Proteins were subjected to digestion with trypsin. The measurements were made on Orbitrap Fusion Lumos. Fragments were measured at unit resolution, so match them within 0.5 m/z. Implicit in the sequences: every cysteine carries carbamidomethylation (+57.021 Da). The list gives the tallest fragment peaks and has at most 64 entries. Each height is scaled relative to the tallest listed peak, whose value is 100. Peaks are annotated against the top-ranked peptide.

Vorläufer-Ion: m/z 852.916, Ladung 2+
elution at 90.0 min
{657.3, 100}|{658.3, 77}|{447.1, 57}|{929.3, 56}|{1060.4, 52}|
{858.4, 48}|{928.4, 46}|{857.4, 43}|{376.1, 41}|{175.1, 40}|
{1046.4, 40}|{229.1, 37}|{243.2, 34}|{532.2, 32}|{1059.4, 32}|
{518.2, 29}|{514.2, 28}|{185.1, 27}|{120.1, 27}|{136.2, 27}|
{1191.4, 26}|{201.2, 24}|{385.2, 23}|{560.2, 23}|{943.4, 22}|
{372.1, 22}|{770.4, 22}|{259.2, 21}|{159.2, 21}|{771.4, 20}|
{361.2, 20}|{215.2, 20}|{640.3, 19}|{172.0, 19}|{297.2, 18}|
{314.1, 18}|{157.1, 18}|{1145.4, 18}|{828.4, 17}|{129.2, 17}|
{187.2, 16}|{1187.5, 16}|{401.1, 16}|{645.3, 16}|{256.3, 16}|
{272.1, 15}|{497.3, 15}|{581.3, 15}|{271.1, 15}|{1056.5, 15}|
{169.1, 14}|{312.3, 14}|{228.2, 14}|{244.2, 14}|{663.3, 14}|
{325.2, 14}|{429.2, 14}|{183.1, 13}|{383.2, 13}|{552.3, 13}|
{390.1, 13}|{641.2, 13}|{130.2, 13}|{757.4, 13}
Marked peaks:
157.1  y1-H2O
175.1  y1
272.1  b3
361.2  y2
383.2  b4-H2O
401.1  b4
640.3  y5-H2O
645.3  b6-H2O
663.3  b6
858.4  y7
929.3  y8
Best hit: ASIEDM(+15.99)LASLPAEWR (medium, 70%); else AAIEEMMASLPAQWR as its M+1 isotope (very low, 25%)
More than one peptide fits the precursor and some of the fragments.